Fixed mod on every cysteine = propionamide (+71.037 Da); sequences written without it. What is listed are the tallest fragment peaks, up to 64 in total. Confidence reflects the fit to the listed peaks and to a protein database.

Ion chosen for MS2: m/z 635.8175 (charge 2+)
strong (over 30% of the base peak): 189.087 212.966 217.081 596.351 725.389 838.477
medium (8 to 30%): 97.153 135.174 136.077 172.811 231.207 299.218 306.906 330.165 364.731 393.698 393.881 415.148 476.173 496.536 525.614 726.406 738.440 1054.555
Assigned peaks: 596.351 -> y(6) | 217.081 -> b(2) | 725.389 -> y(7) | 189.087 -> a(2) | 838.477 -> y(8) | 1054.555 -> y(10) | 330.165 -> internal SEI | 415.148 -> b(4)-H2O
Suggested sequence: SESEIEPGLGPR (90%)
Molecular formula: C53H87N15O21; Monoisotopic mass: 1269.6201 Da; Precursor mass error: +0.3 ppm; Explained intensity: 53%; Bond coverage: 4 of 11; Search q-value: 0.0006; Source protein: LAS1 like ribosome biosis factor (LAS1L, A0AAA9SQQ3); Protein's organism: Bos taurus

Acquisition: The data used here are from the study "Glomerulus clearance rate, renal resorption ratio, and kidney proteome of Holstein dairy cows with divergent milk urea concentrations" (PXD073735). The origin of the sample is Bos taurus. Sample conditions: strain: German Holstein; material: kidney cortex and medulla; medium: total mixed ration, 15% crude protein. Digestion enzyme: trypsin. Spectra from Q Exactive HF.